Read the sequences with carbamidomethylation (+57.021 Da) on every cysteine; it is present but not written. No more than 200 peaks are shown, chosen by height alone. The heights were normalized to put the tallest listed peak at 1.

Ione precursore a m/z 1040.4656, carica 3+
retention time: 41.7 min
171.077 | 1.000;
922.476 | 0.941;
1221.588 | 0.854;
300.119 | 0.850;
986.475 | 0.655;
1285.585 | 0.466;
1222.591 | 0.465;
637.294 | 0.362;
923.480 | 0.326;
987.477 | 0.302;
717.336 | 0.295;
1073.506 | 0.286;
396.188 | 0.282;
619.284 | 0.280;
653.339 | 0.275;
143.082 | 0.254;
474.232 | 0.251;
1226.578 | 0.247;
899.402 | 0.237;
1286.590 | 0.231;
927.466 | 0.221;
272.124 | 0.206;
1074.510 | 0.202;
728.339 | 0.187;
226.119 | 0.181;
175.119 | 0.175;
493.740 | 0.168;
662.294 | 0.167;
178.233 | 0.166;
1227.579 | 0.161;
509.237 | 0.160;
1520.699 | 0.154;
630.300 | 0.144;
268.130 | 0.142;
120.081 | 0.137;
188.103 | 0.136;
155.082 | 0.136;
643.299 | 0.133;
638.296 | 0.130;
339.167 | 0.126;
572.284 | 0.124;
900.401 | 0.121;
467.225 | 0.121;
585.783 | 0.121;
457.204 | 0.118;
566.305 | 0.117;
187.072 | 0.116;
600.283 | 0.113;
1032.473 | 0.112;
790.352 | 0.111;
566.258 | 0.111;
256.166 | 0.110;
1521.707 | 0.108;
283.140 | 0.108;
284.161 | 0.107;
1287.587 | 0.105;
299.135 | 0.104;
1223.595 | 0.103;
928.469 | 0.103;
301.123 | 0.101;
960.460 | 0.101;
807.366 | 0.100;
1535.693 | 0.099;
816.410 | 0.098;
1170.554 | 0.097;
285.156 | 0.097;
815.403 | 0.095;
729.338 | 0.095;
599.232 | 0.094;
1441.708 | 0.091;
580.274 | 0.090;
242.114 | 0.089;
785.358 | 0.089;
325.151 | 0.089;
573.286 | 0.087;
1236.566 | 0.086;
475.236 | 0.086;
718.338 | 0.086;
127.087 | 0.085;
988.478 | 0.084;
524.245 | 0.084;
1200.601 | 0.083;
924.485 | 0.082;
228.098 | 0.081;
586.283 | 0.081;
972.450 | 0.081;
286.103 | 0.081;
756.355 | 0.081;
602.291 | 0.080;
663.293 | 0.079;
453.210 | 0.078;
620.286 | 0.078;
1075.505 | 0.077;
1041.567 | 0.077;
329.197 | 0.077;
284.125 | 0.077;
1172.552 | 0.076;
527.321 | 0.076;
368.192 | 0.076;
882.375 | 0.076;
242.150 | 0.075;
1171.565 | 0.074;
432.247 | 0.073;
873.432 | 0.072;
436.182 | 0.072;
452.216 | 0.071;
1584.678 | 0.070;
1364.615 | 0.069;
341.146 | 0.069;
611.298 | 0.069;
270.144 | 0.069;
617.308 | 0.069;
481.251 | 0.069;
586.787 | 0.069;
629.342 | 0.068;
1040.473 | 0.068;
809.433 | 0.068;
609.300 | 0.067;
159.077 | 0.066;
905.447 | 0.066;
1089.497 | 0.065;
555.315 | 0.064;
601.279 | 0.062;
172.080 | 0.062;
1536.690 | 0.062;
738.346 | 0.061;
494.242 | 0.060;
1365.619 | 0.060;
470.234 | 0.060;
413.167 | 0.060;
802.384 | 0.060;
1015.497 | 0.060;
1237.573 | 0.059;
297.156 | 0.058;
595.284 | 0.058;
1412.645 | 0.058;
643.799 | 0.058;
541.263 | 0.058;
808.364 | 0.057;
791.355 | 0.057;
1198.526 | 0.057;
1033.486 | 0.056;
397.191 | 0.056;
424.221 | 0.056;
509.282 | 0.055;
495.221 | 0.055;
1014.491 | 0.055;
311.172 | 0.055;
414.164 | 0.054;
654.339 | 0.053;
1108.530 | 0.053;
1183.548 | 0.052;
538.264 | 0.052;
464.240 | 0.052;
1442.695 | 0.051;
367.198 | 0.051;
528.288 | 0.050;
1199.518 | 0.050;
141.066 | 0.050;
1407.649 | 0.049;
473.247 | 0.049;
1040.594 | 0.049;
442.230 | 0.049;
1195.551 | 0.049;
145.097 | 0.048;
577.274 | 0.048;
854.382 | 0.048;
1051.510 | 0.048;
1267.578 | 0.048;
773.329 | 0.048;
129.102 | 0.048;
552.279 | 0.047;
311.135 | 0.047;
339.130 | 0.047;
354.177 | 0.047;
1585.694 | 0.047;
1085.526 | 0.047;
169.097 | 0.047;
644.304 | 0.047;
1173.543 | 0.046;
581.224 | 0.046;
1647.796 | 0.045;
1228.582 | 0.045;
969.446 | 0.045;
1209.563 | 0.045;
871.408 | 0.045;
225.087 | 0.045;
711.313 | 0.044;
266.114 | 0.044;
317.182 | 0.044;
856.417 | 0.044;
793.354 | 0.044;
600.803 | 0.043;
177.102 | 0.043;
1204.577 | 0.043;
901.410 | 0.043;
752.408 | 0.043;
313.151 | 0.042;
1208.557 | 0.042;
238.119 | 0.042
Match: GP[Oxidation]P[Oxidation]GPAGAP[Oxidation]GPQGFQGNP[Oxidation]GEP[Oxidation]GEP[Oxidation]GVSGPM[Oxidation]GPR
Confidence: 75%
Other contenders: anything else [25%]
Matched peaks:
171.077: b2
922.476: y10-CH4SO
1221.588: y13-CH4SO
300.119: internal P[Oxidation]GE
986.475: y10
1285.585: y13
1222.591: y13-CH4SO isotope
637.294: b8
923.480: y10-CH4SO isotope
987.477: y10 isotope
717.336: y7
396.188: internal P[Oxidation]GPQ
619.284: b8-H2O
653.339: y7-CH4SO
143.082: a2
1286.590: y13 isotope
226.119: internal GPA
175.119: y1
493.740: y10++
509.237: b6
1520.699: y16-CH4SO
630.300: y6
268.130: internal P[Oxidation]GP
120.081: imm F
643.299: y13++
638.296: b8 isotope
339.167: internal P[Oxidation]GPA
467.225: internal P[Oxidation]GPAGA
566.305: y6-CH4SO
600.283: internal P[Oxidation]GPQGF
1032.473: b12
566.258: b7
1521.707: y16-CH4SO isotope
283.140: internal GPQ
1287.587: y13 2nd isotope
299.135: internal GAP[Oxidation]G
1223.595: y13-CH4SO 2nd isotope
301.123: internal P[Oxidation]GE isotope
807.366: b10
1535.693: b17
816.410: y8
599.232: internal P[Oxidation]GEP[Oxidation]GE
242.114: internal GAP[Oxidation]
1236.566: b14
718.338: y7 isotope
988.478: y10 2nd isotope
924.485: y10-CH4SO 2nd isotope
453.210: internal P[Oxidation]GPQG
620.286: b8-H2O isotope
329.197: y3
284.125: b3
873.432: y9
452.216: internal P[Oxidation]P[Oxidation]GPA
1364.615: b15
341.146: b4
611.298: y13-CH4SO++
270.144: internal P[Oxidation]GV
809.433: y9-CH4SO
609.300: a8
1089.497: b13
172.080: b2 isotope
1536.690: b17 isotope
494.242: y10++ isotope
1365.619: b15 isotope
413.167: internal P[Oxidation]GEP[Oxidation]
1237.573: b14 isotope
297.156: internal PAGA
643.799: y13++ isotope
808.364: b10 isotope
397.191: internal P[Oxidation]GPQ isotope
509.282: y5-CH4SO
414.164: internal NP[Oxidation]GE
654.339: y7-CH4SO isotope
538.264: a7
1407.649: y15-CH4SO
1267.578: y13-H2O
644.304: y13++ 2nd isotope
969.446: y10-NH3
266.114: b3-H2O
752.408: y8-CH4SO
313.151: a4

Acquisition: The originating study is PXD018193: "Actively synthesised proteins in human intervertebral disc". Species: Homo sapiens. Recorded for this sample: material: nucleus pulposus; treatment: ex vivo explant culture with heavy arginine and lysine in hypoxia (1% oxygen); time: 7 days; medium: arginine- and lysine-free alpha-MEM with 10% dialysed FBS, Arg6 and Lys4. The sample was digested using trypsin. Recorded with HCD fragmentation (instrument: Orbitrap Fusion Lumos).